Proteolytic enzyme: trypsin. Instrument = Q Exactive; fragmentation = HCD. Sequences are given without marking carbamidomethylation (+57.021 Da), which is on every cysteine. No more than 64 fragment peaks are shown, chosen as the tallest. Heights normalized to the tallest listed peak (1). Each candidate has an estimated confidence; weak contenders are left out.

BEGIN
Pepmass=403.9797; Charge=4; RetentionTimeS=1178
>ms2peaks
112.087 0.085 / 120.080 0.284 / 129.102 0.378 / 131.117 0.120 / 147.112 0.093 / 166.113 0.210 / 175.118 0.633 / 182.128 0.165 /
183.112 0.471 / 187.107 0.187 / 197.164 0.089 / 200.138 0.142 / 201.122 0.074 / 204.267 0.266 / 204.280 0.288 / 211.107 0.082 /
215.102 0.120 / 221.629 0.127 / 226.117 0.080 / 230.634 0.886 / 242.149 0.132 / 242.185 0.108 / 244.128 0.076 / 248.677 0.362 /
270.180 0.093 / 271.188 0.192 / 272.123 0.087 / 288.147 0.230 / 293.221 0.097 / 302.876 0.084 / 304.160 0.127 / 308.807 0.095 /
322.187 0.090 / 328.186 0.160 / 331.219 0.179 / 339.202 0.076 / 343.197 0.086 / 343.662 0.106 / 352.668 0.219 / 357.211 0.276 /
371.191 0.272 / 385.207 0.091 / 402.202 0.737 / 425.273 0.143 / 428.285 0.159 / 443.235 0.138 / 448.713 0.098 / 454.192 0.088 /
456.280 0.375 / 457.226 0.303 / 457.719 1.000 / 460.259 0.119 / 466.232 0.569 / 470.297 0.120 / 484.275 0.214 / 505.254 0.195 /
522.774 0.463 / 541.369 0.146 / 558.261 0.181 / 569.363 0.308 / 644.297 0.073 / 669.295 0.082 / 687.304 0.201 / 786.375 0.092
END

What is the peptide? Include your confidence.
LKDVLLQVEDERR
How sure: 99%

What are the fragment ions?
175.118 [y1] | 331.219 [y2] | 166.113 [y2^2] | 460.259 [y3] | 230.634 [y3^2] | 288.147 [y4^2] | 352.668 [y5^2] | 402.202 [y6^2] | 466.232 [y7^2] | 522.774 [y8^2] | 242.185 [b2] | 357.211 [b3] | 456.280 [b4] | 569.363 [b5] | 443.235 [y3-NH3] | 221.629 [y3-H2O^2] | 558.261 [y4-NH3] | 687.304 [y5-NH3] | 343.662 [y5-H2O^2] | 786.375 [y6-NH3] | 457.226 [y7-H2O^2] | 457.719 [y7-NH3^2] | 339.202 [b3-H2O] | 428.285 [a4] | 541.369 [a5] | 187.107 [internal DV-CO] | 215.102 [internal DV] | 242.149 [internal LQ] | 244.128 [internal KD] | 328.186 [internal DVL] | 343.197 [internal KDV] | 112.087 [immonium R-NH3]

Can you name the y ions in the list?
y1, y2, y3, y4, y5, y6, y7 and y8.